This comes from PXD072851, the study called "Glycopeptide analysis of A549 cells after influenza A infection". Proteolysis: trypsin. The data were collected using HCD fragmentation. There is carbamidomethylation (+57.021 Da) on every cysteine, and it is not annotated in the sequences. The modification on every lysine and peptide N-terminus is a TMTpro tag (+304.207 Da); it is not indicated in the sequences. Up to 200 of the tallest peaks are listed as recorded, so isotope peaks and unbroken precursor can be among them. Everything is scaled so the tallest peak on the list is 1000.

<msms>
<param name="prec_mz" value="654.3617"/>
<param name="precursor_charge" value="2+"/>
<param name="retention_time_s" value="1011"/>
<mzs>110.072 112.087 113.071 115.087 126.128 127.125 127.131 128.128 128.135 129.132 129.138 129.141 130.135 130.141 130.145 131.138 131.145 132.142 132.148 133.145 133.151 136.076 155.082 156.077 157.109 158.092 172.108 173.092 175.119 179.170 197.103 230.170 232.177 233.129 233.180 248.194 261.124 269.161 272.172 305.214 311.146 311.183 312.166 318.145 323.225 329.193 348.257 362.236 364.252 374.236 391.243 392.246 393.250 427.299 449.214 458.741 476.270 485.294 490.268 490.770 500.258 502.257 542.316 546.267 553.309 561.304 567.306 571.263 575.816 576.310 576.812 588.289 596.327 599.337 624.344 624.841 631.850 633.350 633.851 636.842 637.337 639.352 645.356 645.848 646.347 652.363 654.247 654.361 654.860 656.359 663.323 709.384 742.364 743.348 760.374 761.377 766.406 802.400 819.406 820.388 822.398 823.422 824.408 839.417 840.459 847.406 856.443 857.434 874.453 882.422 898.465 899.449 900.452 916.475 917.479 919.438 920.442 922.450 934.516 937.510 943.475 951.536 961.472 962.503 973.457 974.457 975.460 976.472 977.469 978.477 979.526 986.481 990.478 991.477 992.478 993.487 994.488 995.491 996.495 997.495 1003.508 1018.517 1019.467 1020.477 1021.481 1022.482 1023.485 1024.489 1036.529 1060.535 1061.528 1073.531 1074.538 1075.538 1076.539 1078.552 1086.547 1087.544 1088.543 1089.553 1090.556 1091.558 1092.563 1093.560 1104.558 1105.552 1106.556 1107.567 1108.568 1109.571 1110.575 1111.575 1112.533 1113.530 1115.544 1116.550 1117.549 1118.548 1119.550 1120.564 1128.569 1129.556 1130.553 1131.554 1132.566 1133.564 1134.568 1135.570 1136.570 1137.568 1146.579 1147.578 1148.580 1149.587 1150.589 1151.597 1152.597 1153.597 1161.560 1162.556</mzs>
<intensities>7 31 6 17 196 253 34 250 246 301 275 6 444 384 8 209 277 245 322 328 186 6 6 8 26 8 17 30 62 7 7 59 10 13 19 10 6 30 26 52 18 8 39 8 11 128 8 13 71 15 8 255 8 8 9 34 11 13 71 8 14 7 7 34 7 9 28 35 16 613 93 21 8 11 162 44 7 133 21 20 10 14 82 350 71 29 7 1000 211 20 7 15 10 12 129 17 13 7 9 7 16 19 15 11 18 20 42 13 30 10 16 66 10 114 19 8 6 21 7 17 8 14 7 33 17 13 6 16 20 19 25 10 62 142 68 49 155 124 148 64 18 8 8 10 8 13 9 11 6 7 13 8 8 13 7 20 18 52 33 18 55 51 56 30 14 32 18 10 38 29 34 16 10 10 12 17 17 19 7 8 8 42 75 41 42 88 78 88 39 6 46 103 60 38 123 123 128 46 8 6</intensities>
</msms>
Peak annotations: 175.119 (y1), 329.193 (y3), 485.294 (y4), 542.316 (y5), 599.337 (y6), 656.359 (y7), 916.475 (y9), 458.741 (y9++), 392.246 (b1), 652.363 (b3), 709.384 (b4), 766.406 (b5), 823.422 (b6), 979.526 (b7), 490.268 (b7++), 567.306 (b9++), 157.109 (y1-H2O), 158.092 (y1-NH3), 311.183 (y3-H2O), 312.166 (y3-NH3), 802.400 (y8-NH3), 899.449 (y9-NH3), 962.503 (b7-NH3), 364.252 (a1), 951.536 (a7), 645.356 (prec-H2O++), 645.848 (prec-NH3++), 654.361 (prec++), 318.145 (int PYG), 588.289 (int PYGGGR), 112.087 (Imm-R-NH3), 136.076 (Imm-Y), 305.214 (intact tag), 126.128 (reporter), 127.125 (reporter), 127.131 (reporter), 128.128 (reporter), 128.135 (reporter), 129.132 (reporter), 129.138 (reporter), 129.141 (reporter), 130.135 (reporter), 130.141 (reporter), 130.145 (reporter), 131.138 (reporter), 131.145 (reporter), 132.142 (reporter), 132.148 (reporter), 133.145 (reporter), 133.151 (reporter), 393.250 (b1 13C), 490.770 (b7++ 13C), 646.347 (prec-NH3++ 13C), 654.860 (prec++ 13C), 900.452 (y9-NH3 13C), 917.479 (y9 13C)
Best match: SPYGGGRPGR, 99%
Modified residues: only the fixed ones
Calculated monoisotopic mass: 1306.7067 Da
Mass error: +1.7 ppm
Matched intensity: 58%
Backbone bonds with an ion: 7 of 9
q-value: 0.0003
Protein match: Small ribosomal subunit protein uS4 (RPS9, P46781)
Residues whose order the peaks leave open: P2-Y3, P8-G9